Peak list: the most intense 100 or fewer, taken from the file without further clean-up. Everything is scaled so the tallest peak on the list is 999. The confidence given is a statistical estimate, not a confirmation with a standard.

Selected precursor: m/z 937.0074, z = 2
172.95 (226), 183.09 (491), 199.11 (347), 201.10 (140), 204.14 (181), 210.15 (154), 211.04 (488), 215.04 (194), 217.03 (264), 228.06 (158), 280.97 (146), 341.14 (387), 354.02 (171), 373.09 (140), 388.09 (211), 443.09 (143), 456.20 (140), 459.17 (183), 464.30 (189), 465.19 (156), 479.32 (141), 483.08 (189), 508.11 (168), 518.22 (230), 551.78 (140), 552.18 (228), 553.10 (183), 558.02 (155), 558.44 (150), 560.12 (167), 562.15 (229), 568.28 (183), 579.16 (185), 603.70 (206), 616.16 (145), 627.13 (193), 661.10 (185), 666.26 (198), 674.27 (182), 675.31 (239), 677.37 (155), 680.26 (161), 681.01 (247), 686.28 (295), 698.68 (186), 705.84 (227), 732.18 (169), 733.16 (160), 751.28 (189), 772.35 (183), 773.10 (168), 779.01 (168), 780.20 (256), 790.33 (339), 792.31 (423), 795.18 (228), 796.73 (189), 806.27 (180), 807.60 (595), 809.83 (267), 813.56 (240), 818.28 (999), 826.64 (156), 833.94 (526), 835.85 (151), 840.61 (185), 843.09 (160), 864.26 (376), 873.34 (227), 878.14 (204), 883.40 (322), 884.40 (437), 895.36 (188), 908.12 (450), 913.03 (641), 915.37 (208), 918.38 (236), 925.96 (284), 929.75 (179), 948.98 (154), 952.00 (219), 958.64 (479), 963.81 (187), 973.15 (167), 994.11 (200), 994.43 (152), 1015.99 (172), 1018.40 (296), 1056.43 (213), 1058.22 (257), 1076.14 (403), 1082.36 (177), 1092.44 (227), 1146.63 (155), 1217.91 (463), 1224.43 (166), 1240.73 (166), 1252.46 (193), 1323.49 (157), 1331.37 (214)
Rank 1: ILPILSAGNVDNNYLEK
Confidence: 0.90
Lower-ranked matches: none
Chemical formula: C84H137N21O27 | Theoretical neutral mass: 1871.9993 Da | Precursor error: +0.5 ppm | Explained intensity: 6% | Source protein: CobQ/CobB/MinD/ParA nucleotide binding domain-containing protein (Tery_0703, Q118D7) | Position in protein: 236-252 | Protein's organism: Trichodesmium erythraeum | Measured neutral mass: 1872.000 Da | Order taken from the database: I1-L5, S6-N9, Y14-K17
Peak assignments: 199.11 -> a2 | 780.20 -> y6 | 552.18 -> y4 | 666.26 -> y5 | 895.36 -> y7 | 1323.49 -> y12 | 994.43 -> y8

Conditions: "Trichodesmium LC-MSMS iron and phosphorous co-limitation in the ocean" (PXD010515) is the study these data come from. The sample material stems from Trichodesmium erythraeum IMS101. Experimental condition: strain: IMS101. The proteins underwent trypsin digestion. Tandem mass spectra were obtained on Orbitrap Fusion. Expect fragment mass errors of up to 0.5 m/z.